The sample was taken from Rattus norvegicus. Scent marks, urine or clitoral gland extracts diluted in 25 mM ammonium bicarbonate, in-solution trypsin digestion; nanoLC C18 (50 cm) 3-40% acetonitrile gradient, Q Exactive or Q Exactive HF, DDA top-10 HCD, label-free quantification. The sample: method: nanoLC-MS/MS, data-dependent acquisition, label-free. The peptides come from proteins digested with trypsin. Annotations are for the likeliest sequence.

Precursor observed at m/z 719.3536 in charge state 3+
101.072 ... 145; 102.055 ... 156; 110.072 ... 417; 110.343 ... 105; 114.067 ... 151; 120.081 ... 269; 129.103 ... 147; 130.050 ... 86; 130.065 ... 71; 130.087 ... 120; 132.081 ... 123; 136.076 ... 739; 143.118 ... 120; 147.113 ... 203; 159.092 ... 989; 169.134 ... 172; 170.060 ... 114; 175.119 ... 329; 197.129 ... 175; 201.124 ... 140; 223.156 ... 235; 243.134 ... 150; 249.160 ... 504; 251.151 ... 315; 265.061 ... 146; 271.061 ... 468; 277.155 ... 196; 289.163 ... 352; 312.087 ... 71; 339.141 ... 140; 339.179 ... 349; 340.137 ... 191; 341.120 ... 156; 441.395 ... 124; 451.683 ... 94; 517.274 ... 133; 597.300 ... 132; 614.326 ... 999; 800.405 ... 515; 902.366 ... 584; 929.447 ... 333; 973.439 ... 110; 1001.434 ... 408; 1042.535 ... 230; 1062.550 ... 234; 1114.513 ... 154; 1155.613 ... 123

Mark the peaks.
102.055	E immonium
110.072	H immonium
136.076	Y immonium
159.092	W immonium
169.134	int(PV-CO)
175.119	y1
197.129	int(PV)
223.156	a2
243.134	int(LE)
249.160	int(LY-CO)
251.151	b2
277.155	int(LY)
289.163	y2
451.683	b8^2
517.274	y4
597.300	y5-NH3
614.326	y5
800.405	y6
902.366	b8
929.447	y7
973.439	a9
1001.434	b9
1042.535	y8
1114.513	b10
1155.613	y9

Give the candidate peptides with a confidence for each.
HLYSGDNDVILEWPVENR 99%

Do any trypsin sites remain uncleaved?
No missed cleavages.

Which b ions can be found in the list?
b2, b8, b9 and b10.